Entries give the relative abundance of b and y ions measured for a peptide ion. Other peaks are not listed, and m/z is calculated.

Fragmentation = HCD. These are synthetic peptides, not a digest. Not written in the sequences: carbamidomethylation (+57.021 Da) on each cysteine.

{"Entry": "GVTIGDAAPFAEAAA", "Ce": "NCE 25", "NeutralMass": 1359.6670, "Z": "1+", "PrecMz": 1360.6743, "mz": [432.209, 543.277, 614.314, 676.330, 685.352, 747.367, 782.404, 818.404, 929.473, 990.453, 1000.510, 1103.537, 1129.552, 1200.589, 1204.584, 1271.627], "abundance": [2, 1, 4, 100, 19, 16, 2, 2, 6, 4, 8, 2, 10, 9, 2, 8], "assignment": ["y5+", "b6+", "b7+", "y7+", "b8+", "y8+", "b9+", "y9+", "b10+", "y11+", "b11+", "y12+", "b12+", "b13+", "y13+", "b14+"]}

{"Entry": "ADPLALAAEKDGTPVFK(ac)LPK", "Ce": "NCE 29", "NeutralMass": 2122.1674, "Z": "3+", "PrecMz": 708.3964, "mz": [147.113, 187.071, 244.166, 284.124, 357.250, 397.208, 435.776, 468.245, 527.355, 581.329, 636.372, 652.366, 674.424, 700.893, 723.404, 736.411, 771.930, 773.492, 828.472, 852.446, 863.991, 870.545, 920.533, 969.059, 971.592, 1028.614, 1143.641, 1152.589, 1253.637, 1271.736], "abundance": [4, 14, 46, 20, 12, 14, 100, 32, 10, 22, 13, 13, 38, 8, 7, 21, 51, 16, 43, 2, 90, 82, 22, 35, 3, 15, 17, 6, 11, 7], "assignment": ["y1+", "b2+", "y2+", "b3+", "y3+", "b4+", "y7++", "b5+", "y4+", "b6+", "y11++", "b7+", "y5+", "y12++", "b8+", "y13++", "y14++", "y6+", "y15++", "b9+", "y16++", "y7+", "y17++", "y18++", "y8+", "y9+", "y10+", "b12+", "b13+", "y11+"]}

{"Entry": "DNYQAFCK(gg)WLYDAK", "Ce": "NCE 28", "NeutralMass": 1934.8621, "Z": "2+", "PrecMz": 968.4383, "mz": [147.113, 218.150, 230.077, 333.177, 393.140, 496.240, 521.199, 592.236, 609.324, 739.305, 772.372, 795.404, 853.903, 1037.542, 1197.572, 1344.641, 1415.678, 1543.736], "abundance": [14, 49, 87, 61, 54, 84, 34, 53, 51, 14, 21, 63, 26, 20, 81, 94, 100, 35], "assignment": ["y1+", "y2+", "b2+", "y3+", "b3+", "y4+", "b4+", "b5+", "y5+", "b6+", "y11++", "y6+", "y12++", "y7+", "y8+", "y9+", "y10+", "y11+"]}